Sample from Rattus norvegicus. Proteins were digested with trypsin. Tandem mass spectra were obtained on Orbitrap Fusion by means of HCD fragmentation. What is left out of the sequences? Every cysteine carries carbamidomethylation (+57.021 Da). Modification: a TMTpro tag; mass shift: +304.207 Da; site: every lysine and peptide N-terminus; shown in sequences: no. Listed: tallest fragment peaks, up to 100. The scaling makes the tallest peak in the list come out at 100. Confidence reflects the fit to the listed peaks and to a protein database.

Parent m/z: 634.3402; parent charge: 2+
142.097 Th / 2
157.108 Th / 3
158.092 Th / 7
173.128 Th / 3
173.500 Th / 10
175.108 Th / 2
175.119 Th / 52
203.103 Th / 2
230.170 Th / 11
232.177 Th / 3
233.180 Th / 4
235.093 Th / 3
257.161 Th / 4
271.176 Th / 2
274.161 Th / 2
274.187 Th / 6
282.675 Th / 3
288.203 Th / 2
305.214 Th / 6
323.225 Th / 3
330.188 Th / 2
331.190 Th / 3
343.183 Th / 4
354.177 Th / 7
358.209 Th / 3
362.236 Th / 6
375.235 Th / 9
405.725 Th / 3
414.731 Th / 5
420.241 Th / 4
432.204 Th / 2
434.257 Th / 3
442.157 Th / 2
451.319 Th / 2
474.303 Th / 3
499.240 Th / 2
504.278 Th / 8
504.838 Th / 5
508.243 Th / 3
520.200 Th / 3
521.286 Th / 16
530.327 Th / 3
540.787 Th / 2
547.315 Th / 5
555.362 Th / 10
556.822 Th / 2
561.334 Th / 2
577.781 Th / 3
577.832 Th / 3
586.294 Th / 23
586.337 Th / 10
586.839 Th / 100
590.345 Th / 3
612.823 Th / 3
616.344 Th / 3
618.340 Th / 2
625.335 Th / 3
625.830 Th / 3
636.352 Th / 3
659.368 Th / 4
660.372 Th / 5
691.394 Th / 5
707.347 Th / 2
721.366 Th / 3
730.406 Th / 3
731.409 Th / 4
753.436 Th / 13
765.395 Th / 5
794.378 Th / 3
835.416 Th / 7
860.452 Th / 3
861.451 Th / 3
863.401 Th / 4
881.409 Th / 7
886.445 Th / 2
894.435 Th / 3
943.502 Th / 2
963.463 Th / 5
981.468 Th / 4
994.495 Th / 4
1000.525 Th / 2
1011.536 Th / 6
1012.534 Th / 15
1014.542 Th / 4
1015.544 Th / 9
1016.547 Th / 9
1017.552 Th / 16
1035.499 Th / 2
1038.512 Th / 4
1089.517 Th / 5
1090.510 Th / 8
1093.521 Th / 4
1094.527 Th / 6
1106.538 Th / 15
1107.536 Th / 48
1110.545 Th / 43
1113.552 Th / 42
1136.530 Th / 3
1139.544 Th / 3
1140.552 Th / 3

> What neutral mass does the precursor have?
Applying (m/z − 1.00728) × 2 yields 1266.666 Da.

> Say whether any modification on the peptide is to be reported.
No, none.

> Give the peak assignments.
175.119 y1, 274.187 y2, 474.303 y4, 561.334 y5, 721.366 y6, 362.236 b1, 547.315 b3, 707.347 b4, 794.378 b5, 881.409 b6, 994.495 b7, 157.108 y1-H2O, 158.092 y1-NH3, 257.161 y2-NH3, 863.401 b6-H2O, 625.335 precursor-H2O^2, 625.830 precursor-NH3^2, 305.214 whole tag

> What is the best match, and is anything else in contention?
GGQCSSLVR (0.99)